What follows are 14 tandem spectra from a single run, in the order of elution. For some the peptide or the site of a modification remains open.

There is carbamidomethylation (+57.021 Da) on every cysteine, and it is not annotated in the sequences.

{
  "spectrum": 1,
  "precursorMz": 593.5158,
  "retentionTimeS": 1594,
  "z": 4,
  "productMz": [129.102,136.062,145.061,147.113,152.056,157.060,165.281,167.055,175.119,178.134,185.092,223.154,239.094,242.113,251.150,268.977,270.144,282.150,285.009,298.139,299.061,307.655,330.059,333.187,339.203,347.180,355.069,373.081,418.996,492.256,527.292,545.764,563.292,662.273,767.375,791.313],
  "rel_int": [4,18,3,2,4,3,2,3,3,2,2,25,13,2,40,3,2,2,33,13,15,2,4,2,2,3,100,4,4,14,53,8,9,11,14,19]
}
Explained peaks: {"175.119": "y1", "333.187": "y3", "527.292": "y5", "251.150": "b2", "492.256": "b5", "563.292": "b6", "282.150": "b6(2+)", "791.313": "y8-NH3", "767.375": "y9-H3PO4", "223.154": "a2", "145.061": "int(SG)", "185.092": "int(PS)", "242.113": "int(PSG)"}
Candidate: HLPSGASSGTGSASATHGGGS(+79.97)PPGTR, 85%
Mods: phosphorylation on S21; Protein's organism: Homo sapiens

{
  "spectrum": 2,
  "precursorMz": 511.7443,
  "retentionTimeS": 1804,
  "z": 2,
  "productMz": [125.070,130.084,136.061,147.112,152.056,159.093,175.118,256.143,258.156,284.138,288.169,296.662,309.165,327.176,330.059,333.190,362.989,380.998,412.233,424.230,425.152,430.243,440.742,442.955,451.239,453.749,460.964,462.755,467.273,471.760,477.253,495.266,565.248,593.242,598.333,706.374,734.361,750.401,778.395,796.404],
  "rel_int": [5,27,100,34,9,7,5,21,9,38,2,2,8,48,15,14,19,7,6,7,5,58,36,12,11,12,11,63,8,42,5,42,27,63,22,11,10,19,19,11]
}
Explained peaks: {"147.112": "y1", "333.190": "y2", "430.243": "y3", "598.333": "y5", "258.156": "b2", "425.152": "b3", "593.242": "b5", "130.084": "y1-NH3", "412.233": "y3-H2O", "327.176": "b3-H3PO4", "424.230": "b4-H3PO4", "495.266": "b5-H3PO4", "296.662": "b6-H3PO4(2+)", "778.395": "b7-H3PO4", "565.248": "a5", "462.755": "p-H3PO4(2+)", "256.143": "int(PW-CO)", "284.138": "int(PW)", "159.093": "imm(W)"}
Candidate: RTS(+79.97)PAPWK, 98%
Mods: phosphorylation on S3; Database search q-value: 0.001; Protein's organism: Homo sapiens

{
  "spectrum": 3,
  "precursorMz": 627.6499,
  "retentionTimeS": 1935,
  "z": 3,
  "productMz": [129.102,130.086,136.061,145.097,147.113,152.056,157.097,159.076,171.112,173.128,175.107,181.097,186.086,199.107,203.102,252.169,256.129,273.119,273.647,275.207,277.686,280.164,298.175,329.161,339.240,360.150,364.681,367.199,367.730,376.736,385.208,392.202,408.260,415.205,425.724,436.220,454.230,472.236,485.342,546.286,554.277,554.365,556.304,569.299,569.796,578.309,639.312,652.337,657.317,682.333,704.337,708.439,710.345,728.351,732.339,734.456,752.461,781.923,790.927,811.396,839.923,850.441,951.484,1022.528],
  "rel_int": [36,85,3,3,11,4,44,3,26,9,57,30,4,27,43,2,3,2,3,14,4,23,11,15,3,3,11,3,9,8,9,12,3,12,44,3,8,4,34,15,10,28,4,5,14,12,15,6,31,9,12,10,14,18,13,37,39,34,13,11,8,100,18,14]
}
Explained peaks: {"147.113": "y1", "275.207": "y2", "485.342": "y4", "652.337": "y5", "850.441": "y7", "425.724": "y7(2+)", "951.484": "y8", "1022.528": "y9", "839.923": "y16(2+)", "203.102": "b2", "129.102": "y1-H2O", "130.086": "y1-NH3", "554.365": "y5-H3PO4", "277.686": "y5-H3PO4(2+)", "752.461": "y7-H3PO4", "376.736": "y7-H3PO4(2+)", "639.312": "y12-NH3(2+)", "682.333": "y13-H2O(2+)", "790.927": "y16-H3PO4(2+)", "175.107": "a2", "171.112": "int(TP-CO)", "181.097": "int(TP-H2O)", "186.086": "int(GQ)", "199.107": "int(TP)", "273.119": "int(SGQ)", "280.164": "int(PTV-H2O)", "298.175": "int(PTV)", "339.240": "int(PIK)", "360.150": "int(SSGQ)", "385.208": "int(PTVS)", "472.236": "int(PTVSS)", "704.337": "int(PTS(+79.97)PIK)"}
Candidate: TTPTVSSGQATPTS(+79.97)PIKK, 90%
Mods: phosphorylation on S14; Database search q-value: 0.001; Protein's organism: Homo sapiens

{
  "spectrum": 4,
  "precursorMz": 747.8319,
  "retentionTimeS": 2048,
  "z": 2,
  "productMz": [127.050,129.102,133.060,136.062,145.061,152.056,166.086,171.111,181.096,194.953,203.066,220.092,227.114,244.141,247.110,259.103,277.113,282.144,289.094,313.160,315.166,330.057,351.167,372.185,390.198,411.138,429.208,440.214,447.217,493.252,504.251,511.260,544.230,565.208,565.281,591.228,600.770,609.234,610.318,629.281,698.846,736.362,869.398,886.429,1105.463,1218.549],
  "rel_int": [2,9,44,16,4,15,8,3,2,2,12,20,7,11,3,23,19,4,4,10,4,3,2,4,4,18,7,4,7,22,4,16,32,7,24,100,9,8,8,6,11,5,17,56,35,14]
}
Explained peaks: {"133.060": "y1", "220.092": "y2", "277.113": "y3", "390.198": "y4", "447.217": "y5", "886.429": "y10", "244.141": "b2", "411.138": "b3", "609.234": "b5", "1105.463": "b11", "1218.549": "b12", "203.066": "y2-NH3", "259.103": "y3-H2O", "372.185": "y4-H2O", "429.208": "y5-H2O", "869.398": "y10-NH3", "227.114": "b2-NH3", "313.160": "b3-H3PO4", "511.260": "b5-H3PO4", "591.228": "b5-H2O", "440.214": "b9-H3PO4(2+)", "504.251": "b11-H3PO4(2+)", "544.230": "b11-H2O(2+)", "600.770": "b12-H2O(2+)", "629.281": "b13-H2O(2+)", "698.846": "p-H3PO4(2+)", "127.050": "int(GS-H2O)", "145.061": "int(GS)", "171.111": "int(GL)", "282.144": "int(PPS)", "315.166": "int(GLGS)"}
Candidate: SRS(+79.97)PTPPSSAGLGSN, 98%
Mods: phosphorylation on S3; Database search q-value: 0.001; Protein's organism: Homo sapiens

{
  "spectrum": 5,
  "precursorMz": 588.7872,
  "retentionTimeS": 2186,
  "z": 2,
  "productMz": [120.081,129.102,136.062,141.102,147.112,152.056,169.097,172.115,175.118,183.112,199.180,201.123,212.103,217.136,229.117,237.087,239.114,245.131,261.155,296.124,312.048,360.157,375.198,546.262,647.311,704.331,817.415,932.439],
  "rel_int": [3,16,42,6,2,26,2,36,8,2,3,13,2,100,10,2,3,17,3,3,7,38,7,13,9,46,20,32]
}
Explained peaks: {"147.112": "y1", "261.155": "y2", "375.198": "y3", "546.262": "y5", "647.311": "y6", "704.331": "y7", "817.415": "y8", "932.439": "y9", "245.131": "b2", "360.157": "b3", "129.102": "y1-H2O", "217.136": "a2", "201.123": "int(ID-CO)", "229.117": "int(ID)"}
Candidate: MIDLGTGNNNK, 99%
Mods: none; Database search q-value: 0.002; Protein's organism: Homo sapiens

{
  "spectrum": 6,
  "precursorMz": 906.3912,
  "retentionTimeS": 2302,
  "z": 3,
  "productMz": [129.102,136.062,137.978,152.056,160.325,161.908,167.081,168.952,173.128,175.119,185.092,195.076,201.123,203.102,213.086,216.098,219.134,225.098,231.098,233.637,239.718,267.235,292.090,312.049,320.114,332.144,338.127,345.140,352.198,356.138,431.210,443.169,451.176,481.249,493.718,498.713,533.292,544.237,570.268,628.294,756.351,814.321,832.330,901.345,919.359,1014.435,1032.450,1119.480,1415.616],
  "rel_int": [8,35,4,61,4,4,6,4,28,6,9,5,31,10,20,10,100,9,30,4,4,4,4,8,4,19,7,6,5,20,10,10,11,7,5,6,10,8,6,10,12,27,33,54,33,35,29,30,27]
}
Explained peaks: {"219.134": "y2", "356.138": "b3", "443.169": "b4", "832.330": "b9", "919.359": "b10", "1032.450": "b11", "1119.480": "b12", "201.123": "y2-H2O", "431.210": "y4-H2O", "338.127": "b3-H2O", "213.086": "b4-H2O(2+)", "814.321": "b9-H2O", "901.345": "b10-H2O", "451.176": "b10-H2O(2+)", "1014.435": "b11-H2O", "1415.616": "b15-H3PO4", "203.102": "int(ET-CO)", "216.098": "int(SQ)", "225.098": "int(SH)", "231.098": "int(ET)", "332.144": "int(TET)", "345.140": "int(TDQ)", "628.294": "int(PGKETD)"}
Candidate: MSHSSSGSASLSQVS(+79.97)PGKETDQTETV, 80%; MSHSSSGSASLSQVSPGKET(+79.97)DQTETV, 5%
The site of the modification is ambiguous.
Protein's organism: Homo sapiens

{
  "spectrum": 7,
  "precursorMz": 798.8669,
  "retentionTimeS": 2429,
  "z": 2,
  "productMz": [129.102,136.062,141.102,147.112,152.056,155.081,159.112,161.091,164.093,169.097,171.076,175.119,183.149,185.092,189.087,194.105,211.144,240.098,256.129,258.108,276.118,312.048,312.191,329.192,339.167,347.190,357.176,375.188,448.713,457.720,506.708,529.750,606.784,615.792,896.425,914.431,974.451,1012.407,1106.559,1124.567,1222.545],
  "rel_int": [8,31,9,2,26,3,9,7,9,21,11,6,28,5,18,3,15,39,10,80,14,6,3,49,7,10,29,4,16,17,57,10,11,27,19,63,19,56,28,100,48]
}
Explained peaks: {"175.119": "y1", "329.192": "y3", "1012.407": "y10", "506.708": "y10(2+)", "1222.545": "y12", "189.087": "b2", "276.118": "b3", "375.188": "b4", "914.431": "y10-H3PO4", "457.720": "y10-H3PO4(2+)", "1124.567": "y12-H3PO4", "171.076": "b2-H2O", "258.108": "b3-H2O", "357.176": "b4-H2O", "161.091": "a2", "347.190": "a4", "155.081": "int(PG)", "183.149": "int(PL-CO)", "185.092": "int(PS)", "211.144": "int(PL)"}
Candidate: TSSVPLPSGSTSS(+79.97)PGR, 60%; TSSVPLPSGSTS(+79.97)SPGR, 10%; TSSVPLPSGS(+79.97)TSSPGR, 10%; TSSVPLPS(+79.97)GSTSSPGR, 10%
The site of the modification is ambiguous.
Protein's organism: Homo sapiens

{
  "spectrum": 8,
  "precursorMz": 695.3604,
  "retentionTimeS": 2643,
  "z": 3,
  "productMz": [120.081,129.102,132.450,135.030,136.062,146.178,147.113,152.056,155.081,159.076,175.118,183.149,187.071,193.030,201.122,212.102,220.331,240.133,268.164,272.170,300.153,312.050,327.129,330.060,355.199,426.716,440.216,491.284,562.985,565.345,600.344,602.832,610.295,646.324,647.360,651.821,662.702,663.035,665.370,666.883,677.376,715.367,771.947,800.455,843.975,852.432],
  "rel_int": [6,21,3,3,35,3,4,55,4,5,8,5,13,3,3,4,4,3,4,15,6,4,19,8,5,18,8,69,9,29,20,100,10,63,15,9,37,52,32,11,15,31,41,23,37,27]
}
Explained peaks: {"175.118": "y1", "272.170": "y2", "565.345": "y5", "491.284": "y8(2+)", "651.821": "y11(2+)", "187.071": "b2", "300.153": "b3", "602.832": "y11-H3PO4(2+)", "666.883": "y12-H3PO4(2+)", "771.947": "y14-H3PO4(2+)", "800.455": "y15-H3PO4(2+)", "843.975": "y16-H3PO4(2+)", "159.076": "a2", "662.702": "p-H3PO4(3+)", "155.081": "int(GP)", "201.122": "int(LS)", "268.164": "int(GPL)", "355.199": "int(LSGP)", "663.035": "p-H3PO4(3+) M+1"}
Candidate: GELSGPLKPGS(+79.97)PYRPPVPR, 99%
Mods: phosphorylation on S11; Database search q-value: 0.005; Protein's organism: Homo sapiens

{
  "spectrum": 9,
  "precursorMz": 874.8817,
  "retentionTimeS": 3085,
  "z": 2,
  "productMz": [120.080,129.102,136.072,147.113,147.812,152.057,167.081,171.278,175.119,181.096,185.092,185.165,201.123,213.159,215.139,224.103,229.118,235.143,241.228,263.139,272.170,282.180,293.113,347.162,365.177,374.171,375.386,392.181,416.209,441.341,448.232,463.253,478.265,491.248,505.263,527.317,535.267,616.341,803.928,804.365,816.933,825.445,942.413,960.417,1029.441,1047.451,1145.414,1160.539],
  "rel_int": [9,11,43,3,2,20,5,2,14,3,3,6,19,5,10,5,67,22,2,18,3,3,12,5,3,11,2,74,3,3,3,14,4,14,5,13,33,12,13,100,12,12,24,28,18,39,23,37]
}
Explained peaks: {"175.119": "y1", "448.232": "y3", "535.267": "y4", "804.365": "y7", "229.118": "b2", "392.181": "b3", "491.248": "b4", "960.417": "y9-H3PO4", "1047.451": "y10-H3PO4", "1160.539": "y11-H3PO4", "374.171": "b3-H2O", "201.123": "a2", "463.253": "a4", "185.165": "int(VL-CO)", "213.159": "int(VL)", "235.143": "int(YV-CO)", "263.139": "int(YV)", "293.113": "int(EY)", "505.263": "int(EYVL)"}
Candidate: VEYVLSSS(+79.97)PGDSCLR, 80%; VEYVLSS(+79.97)SPGDSCLR, 20%
The site of the modification is ambiguous.
Protein's organism: Homo sapiens

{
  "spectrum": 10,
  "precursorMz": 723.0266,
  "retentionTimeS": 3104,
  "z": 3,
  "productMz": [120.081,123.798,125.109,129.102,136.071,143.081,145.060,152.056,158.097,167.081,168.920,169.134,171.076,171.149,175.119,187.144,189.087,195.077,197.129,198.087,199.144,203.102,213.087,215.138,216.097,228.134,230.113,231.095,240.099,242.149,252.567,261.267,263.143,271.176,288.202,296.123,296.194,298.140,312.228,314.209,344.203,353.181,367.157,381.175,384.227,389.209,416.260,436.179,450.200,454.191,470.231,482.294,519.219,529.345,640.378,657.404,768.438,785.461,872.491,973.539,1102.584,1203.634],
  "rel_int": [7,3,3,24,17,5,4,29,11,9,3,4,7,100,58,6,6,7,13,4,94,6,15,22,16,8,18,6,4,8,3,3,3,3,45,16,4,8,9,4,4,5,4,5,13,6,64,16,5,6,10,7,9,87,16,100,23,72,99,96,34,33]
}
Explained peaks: {"175.119": "y1", "288.202": "y2", "416.260": "y3", "529.345": "y4", "657.404": "y5", "785.461": "y6", "872.491": "y7", "973.539": "y8", "1102.584": "y9", "1203.634": "y10", "199.144": "b2", "312.228": "b3", "271.176": "y2-NH3", "640.378": "y5-NH3", "768.438": "y6-NH3", "482.294": "b5-H2O", "171.149": "a2", "171.076": "int(TS-H2O)", "187.144": "int(LT-CO)", "189.087": "int(TS)", "197.129": "int(LT-H2O)", "198.087": "int(SQ-H2O)", "203.102": "int(TE-CO)", "213.087": "int(TE-H2O)", "215.138": "int(LT)", "216.097": "int(SQ)", "231.095": "int(TE)", "242.149": "int(QL)", "296.194": "int(VLT-H2O)", "298.140": "int(PEA)", "314.209": "int(VLT)"}
Candidate: VVLTSS(+79.97)PEATETSQQLQLR, 60%; VVLTS(+79.97)SPEATETSQQLQLR, 30%; VVLT(+79.97)SSPEATETSQQLQLR, 10%
The site of the modification is ambiguous.
Protein's organism: Homo sapiens

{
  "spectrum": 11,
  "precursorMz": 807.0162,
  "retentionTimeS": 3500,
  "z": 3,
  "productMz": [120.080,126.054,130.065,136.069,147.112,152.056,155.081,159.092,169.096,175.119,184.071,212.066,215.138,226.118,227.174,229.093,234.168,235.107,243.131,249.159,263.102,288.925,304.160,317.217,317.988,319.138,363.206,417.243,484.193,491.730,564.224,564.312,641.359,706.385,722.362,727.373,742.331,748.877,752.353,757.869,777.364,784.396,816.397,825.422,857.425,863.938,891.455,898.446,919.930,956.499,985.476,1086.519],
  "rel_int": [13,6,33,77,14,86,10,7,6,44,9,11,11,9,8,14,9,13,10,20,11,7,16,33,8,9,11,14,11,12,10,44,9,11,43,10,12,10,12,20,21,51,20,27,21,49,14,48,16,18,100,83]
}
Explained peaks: {"175.119": "y1", "304.160": "y2", "417.243": "y3", "564.312": "y4", "727.373": "y5", "784.396": "y6", "898.446": "y7", "985.476": "y8", "1086.519": "y9", "229.093": "b2", "212.066": "b2-NH3", "484.193": "b4-H3PO4", "777.364": "b7-H3PO4", "215.138": "int(LE-CO)", "243.131": "int(LE)", "120.080": "imm(F)", "159.092": "imm(W)"}
Candidate: NNWS(+79.97)PPVQSNETSNGYFLER, 98%
Mods: phosphorylation on S4; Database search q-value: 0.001; Protein's organism: Homo sapiens

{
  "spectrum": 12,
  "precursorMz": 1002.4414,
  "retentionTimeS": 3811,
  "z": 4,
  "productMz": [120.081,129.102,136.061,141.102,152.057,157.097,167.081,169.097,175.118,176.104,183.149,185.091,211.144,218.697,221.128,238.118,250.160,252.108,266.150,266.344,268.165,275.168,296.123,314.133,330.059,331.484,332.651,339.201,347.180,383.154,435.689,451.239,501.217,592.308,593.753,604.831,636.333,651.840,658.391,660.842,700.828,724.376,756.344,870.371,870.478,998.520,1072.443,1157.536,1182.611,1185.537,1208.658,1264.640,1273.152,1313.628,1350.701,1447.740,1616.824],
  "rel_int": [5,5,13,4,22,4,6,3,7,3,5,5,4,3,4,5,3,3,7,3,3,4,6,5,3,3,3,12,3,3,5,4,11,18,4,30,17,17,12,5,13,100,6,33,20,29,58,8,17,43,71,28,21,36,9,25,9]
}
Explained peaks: {"175.118": "y1", "250.160": "y4(2+)", "252.108": "b2", "756.344": "b6", "870.371": "b7", "435.689": "b7(2+)", "501.217": "b8(2+)", "1072.443": "b9", "1185.537": "b10", "660.842": "y13-H3PO4(2+)", "700.828": "y13-H2O(2+)", "347.180": "b3-H2O", "1157.536": "a10", "120.081": "imm(F)"}
Candidate: HNLFEDNMALPS(+79.97)ES(+79.97)VSSLTDLKPPTGSNQAS(+79.97)PARR, 5%; HNLFEDNMALPS(+79.97)ESVSSLTDLKPPTGS(+79.97)NQAS(+79.97)PARR, 5%; HNLFEDNMALPS(+79.97)ESVS(+79.97)SLTDLKPPTGSNQAS(+79.97)PARR, 5%; HNLFEDNMALPS(+79.97)ESVSS(+79.97)LTDLKPPTGSNQAS(+79.97)PARR, 5%
The site of the modification is ambiguous.

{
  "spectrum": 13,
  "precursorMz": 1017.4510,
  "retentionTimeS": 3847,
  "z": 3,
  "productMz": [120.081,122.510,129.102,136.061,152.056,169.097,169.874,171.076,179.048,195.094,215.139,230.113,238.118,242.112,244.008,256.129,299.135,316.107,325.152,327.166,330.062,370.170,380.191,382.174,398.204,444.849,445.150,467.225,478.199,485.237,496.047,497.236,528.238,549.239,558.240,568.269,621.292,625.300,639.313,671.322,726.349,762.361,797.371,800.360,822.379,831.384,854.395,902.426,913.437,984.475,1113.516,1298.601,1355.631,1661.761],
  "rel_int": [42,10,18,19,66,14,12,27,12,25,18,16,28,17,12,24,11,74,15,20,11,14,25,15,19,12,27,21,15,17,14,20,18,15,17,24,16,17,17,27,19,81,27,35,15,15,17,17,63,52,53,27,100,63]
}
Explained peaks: {"179.048": "y1", "316.107": "y2", "445.150": "y3", "558.240": "y4", "671.322": "y5", "800.360": "y6", "913.437": "y7", "984.475": "y8", "1113.516": "y9", "621.292": "y11(2+)", "1298.601": "y12", "1355.631": "y13", "762.361": "y15(2+)", "171.076": "b2-H3PO4", "242.112": "b3-H3PO4", "497.236": "b6-H3PO4", "568.269": "b7-H3PO4", "639.313": "b8-H3PO4", "726.349": "b9-H3PO4", "797.371": "b10-H3PO4", "169.097": "int(AP)", "230.113": "int(SAA)", "238.118": "int(APS-H2O)", "256.129": "int(APS)", "327.166": "int(APSA)", "380.191": "int(LEH)", "398.204": "int(PSAAA)", "485.237": "int(PSAAAS)"}
Candidate: S(+79.97)TAPSAAASASASAAASSPAGGGAEALELLEHC, 35%; STAPSAAASASASAAASS(+79.97)PAGGGAEALELLEHC, 20%; STAPS(+79.97)AAASASASAAASSPAGGGAEALELLEHC, 15%; ST(+79.97)APSAAASASASAAASSPAGGGAEALELLEHC, 10%
The site of the modification is ambiguous.

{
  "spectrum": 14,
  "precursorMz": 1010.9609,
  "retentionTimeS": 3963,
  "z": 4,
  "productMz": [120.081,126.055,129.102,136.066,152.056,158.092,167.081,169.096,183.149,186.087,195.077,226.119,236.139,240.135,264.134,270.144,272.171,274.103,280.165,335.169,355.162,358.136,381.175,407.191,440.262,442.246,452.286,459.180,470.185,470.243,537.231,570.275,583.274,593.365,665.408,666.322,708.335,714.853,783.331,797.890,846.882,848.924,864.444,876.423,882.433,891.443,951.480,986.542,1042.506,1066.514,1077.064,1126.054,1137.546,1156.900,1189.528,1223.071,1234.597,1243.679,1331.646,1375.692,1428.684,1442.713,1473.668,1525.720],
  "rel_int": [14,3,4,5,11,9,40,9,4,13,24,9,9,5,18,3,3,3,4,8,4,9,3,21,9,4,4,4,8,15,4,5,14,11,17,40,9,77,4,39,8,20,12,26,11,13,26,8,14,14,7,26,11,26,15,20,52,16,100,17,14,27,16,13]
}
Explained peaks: {"864.444": "y8", "951.480": "y9", "1066.514": "y10", "1137.546": "y11", "1234.597": "y12", "1331.646": "y13", "666.322": "y13(2+)", "1428.684": "y14", "714.853": "y14(2+)", "846.882": "y16(2+)", "1473.668": "b13", "129.102": "y1-H2O", "797.890": "y16-H3PO4(2+)", "270.144": "b3-H3PO4", "593.365": "b6-H3PO4", "1375.692": "b13-H3PO4", "891.443": "b17-H3PO4(2+)", "1126.054": "b22-H3PO4(2+)", "169.096": "int(PA)", "274.103": "int(ADS)", "381.175": "int(PPAD)", "407.191": "int(PPPD)", "470.243": "int(PGFPA)", "120.081": "imm(F)"}
Candidate: SLS(+79.97)PILPGRHS(+79.97)PAPPPDPGFPAPS(+79.97)PPPADSPSEGFSLK, 65%; S(+79.97)LSPILPGRHS(+79.97)PAPPPDPGFPAPS(+79.97)PPPADSPSEGFSLK, 20%
The site of the modification is ambiguous.
Protein's organism: Homo sapiens

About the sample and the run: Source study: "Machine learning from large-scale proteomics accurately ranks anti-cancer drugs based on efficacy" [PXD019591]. organism=Homo sapiens. Enzyme used for proteolysis: trypsin. Acquisition was done on Q Exactive Plus.